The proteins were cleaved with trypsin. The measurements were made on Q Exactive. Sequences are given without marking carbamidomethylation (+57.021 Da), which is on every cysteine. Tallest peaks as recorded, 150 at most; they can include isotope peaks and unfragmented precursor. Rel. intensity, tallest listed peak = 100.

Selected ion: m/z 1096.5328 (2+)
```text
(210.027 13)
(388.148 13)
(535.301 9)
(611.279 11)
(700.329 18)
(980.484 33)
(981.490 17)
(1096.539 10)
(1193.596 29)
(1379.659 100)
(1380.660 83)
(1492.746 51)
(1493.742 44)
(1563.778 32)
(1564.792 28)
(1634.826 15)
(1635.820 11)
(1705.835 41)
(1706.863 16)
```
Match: SANDVAAAIGENVGGTTEAFAAR
Estimated confidence: highly likely
Mods: none; Monoisotopic mass: 2191.0505 Da; Bonds covered: 8 of 22; Observed mass: 2191.051 Da; Residues the ladder does not order: S1-D4, V5-A6, G10-E11, N12-V13, G14-E18, A19-R23
Peaks accounted for: 388.148 (b4); 535.301 (y5); 611.279 (b7-18); 700.329 (b8); 980.484 (y10); 981.490 (y10 isotope); 1096.539 (parent^2+); 1193.596 (y12); 1379.659 (y14); 1380.660 (y14 isotope); 1492.746 (y15); 1493.742 (y15 isotope); 1563.778 (y16); 1564.792 (y16 isotope); 1634.826 (y17); 1635.820 (y17 isotope)